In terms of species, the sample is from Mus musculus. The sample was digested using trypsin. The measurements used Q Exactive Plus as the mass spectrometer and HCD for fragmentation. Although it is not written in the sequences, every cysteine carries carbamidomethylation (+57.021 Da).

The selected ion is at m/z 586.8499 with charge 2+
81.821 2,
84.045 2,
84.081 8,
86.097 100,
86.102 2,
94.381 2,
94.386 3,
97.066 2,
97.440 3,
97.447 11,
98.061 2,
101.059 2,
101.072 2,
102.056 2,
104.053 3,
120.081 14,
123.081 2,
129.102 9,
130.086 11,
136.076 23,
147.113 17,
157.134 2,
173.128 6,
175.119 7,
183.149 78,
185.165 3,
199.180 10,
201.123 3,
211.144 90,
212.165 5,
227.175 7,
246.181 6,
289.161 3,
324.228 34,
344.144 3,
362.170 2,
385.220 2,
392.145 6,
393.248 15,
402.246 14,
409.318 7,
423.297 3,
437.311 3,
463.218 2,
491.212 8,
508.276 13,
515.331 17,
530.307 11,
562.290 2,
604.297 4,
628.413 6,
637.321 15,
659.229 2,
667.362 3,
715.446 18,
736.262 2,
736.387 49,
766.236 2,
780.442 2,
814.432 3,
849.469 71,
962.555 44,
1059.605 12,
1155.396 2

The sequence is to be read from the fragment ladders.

For the precursor at m/z 586.8499 in charge state 2+, the neutral mass is 1171.685 Da.

Reading from the C-terminal end, the y series starts at water plus a proton (19.018):
y1 147.113: +128.095 = K
y2 246.181: +99.068 = V
y3 393.248: +147.067 = F
y4 508.276: +115.028 = D
y5 637.321: +129.045 = E
y6 736.387: +99.066 = V
y7 849.469: +113.082 = L/I
y8 962.555: +113.086 = L/I
y9 1059.605: +97.050 = P
From the final y ion to the whole peptide (MH+): 113.09 = L/I

With a proton (1.007) as the starting point, the b ladder from the N-terminus reads:
b2 211.144: +210.137 = a gap that may be L/I + P (this step gives no order)
b3 324.228: +113.084 = L/I
b4 437.311: +113.083 = L/I
b 780.442: +343.131 = residues left unassigned
What remains between the final b ion and the whole peptide (MH+, less water)? 374.24 = residues left unassigned

The peptide assignment is LPLIVEDFVK, for which the calculated mass is 1171.685 Da. The ladders do not distinguish L from I.

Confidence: 0.99
Identified fragments: 84.045 imm E-H2O, 84.081 imm K-NH3, 86.097 imm L/I, 102.056 imm E, 120.081 imm F, 129.102 y1-H2O, 130.086 y1-NH3, 147.113 y1, 183.149 a2, 199.180 internal LI-CO, 211.144 b2, 227.175 internal LI, 246.181 y2, 324.228 b3, 344.144 internal VED, 362.170 internal DFV, 392.145 internal EDF, 393.248 y3, 409.318 a4, 423.297 internal PLIV, 437.311 b4, 491.212 internal VEDF, 508.276 y4, 530.307 y9++, 637.321 y5, 667.362 internal PLIVED, 736.387 y6, 780.442 b7, 849.469 y7, 962.555 y8, 1059.605 y9